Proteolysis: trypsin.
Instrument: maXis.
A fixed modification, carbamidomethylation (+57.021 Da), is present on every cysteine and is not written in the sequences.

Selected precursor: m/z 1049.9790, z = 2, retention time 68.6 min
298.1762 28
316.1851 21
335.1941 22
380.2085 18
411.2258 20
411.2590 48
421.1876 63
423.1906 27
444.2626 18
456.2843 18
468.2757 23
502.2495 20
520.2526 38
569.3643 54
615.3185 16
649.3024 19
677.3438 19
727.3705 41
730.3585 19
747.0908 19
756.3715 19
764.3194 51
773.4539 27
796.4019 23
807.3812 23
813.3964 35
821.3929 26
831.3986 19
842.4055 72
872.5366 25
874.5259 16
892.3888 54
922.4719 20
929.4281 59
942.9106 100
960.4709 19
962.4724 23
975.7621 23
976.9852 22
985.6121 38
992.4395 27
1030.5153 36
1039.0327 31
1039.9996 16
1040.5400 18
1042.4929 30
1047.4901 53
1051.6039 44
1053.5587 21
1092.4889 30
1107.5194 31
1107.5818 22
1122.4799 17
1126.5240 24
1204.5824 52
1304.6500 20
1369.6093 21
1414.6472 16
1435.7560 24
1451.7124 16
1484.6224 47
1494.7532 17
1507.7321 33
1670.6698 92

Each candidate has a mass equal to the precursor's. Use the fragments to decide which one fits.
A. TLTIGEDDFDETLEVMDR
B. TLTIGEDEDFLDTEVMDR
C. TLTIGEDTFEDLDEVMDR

Chosen: C (TLTIGEDTFEDLDEVMDR). Matching b and y ions: 12 for A, 10 for B and 14 for C.

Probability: 0.99
Explained peaks:
298.1762 → b3-H2O+
316.1851 → b3+
411.2590 → b4-H2O+
421.1876 → y3+
468.2757 → b5-H2O+
502.2495 → y4-H2O+
520.2526 → y4+
649.3024 → y5+
730.3585 → b7+
764.3194 → y6+
813.3964 → b8-H2O+
831.3986 → b8+
892.3888 → y15++
942.9106 → y16++
960.4709 → b9-H2O+
992.4395 → y8+
1107.5194 → b10+
1369.6093 → y11+
1484.6224 → y12+
1670.6698 → y14+